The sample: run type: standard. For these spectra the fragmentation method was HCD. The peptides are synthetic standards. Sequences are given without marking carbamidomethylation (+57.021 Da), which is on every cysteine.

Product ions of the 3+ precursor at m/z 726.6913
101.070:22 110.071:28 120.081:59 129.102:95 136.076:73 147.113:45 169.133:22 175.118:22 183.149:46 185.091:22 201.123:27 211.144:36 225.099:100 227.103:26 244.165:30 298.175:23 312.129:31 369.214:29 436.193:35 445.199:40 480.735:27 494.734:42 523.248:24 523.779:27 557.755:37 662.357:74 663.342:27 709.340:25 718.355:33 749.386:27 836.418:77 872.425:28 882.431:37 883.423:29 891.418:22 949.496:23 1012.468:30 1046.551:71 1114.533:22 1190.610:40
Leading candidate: SHSPAHASNVGSPLSSPLSSMK, 0.99
Mods: none | Mass error: -0.7 ppm | Share of listed intensity explained: 63% | Bonds covered: 11 of 21
Fragment assignments:
101.070 22 ?
110.071 28 imm. H
120.081 59 ?
129.102 95 y1-H2O+
136.076 73 ?
147.113 45 y1+
169.133 22 ?
175.118 22 ?
183.149 46 internal PL-CO
185.091 22 internal SP
201.123 27 internal LS
211.144 36 internal PL
225.099 100 b2+
227.103 26 ?
244.165 30 ?
298.175 23 internal SPL
312.129 31 b3+
369.214 29 ?
436.193 35 b9-H2O++
445.199 40 b9++
480.735 27 ?
494.734 42 b10++
523.248 24 b11++
523.779 27 y10++
557.755 37 b12-H2O++
662.357 74 y6+
663.342 27 ?
709.340 25 ?
718.355 33 ?
749.386 27 y7+
836.418 77 y8+
872.425 28 ?
882.431 37 ?
883.423 29 ?
891.418 22 ?
949.496 23 y9+
1012.468 30 ?
1046.551 71 y10+
1114.533 22 ?
1190.610 40 y12+